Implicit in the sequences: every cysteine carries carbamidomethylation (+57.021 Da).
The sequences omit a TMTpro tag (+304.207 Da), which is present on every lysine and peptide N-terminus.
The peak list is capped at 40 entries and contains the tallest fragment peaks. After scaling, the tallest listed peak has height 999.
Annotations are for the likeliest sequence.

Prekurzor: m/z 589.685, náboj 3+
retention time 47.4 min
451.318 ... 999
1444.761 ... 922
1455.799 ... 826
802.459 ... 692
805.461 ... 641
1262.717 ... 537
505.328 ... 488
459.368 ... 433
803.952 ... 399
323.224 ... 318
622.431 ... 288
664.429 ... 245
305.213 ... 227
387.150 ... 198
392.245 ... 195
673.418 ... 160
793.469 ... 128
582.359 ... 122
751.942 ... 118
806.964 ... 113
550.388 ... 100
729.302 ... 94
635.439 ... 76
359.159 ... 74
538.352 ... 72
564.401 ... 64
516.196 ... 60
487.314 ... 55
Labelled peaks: 451.318 [y1], 582.359 [y2], 1262.717 [y8], 392.245 [b1], 505.328 [b2], 673.418 [b4], 802.459 [b5], 487.314 [b2-H2O], 305.213 [intact tag]
Matches:
  SLPAEINRMK, almost certain, 99%
Modifications: only the fixed ones | Chemical formula: C65[13C]14H137N17[15N]4O21S | Backbone bonds with an ion: 6 of 9 | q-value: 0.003 | Protein: Leucine-rich repeat-containing protein 40 (LRRC40, Q9H9A6) | Location: 211-220 | Stretches of unproven order: P3-A4, I6-R8

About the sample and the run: The biological source of the sample is Homo sapiens. Urea lysis, reduction/alkylation, Lys-C digestion, TMTpro 16-plex labelling, pooling, high-pH reversed-phase fractionation into 24 concatenated fractions; nanoLC C18 120-min gradient, Q Exactive HF-X, top-20 DDA. Sample details: run type: fraction series; extract: whole proteome (no phospho-enrichment); tmt channels: vehicle (DMSO) or ALK inhibitor (AL1), monoculture or coculture with fibroblasts, 4 replicates each; fraction: 19.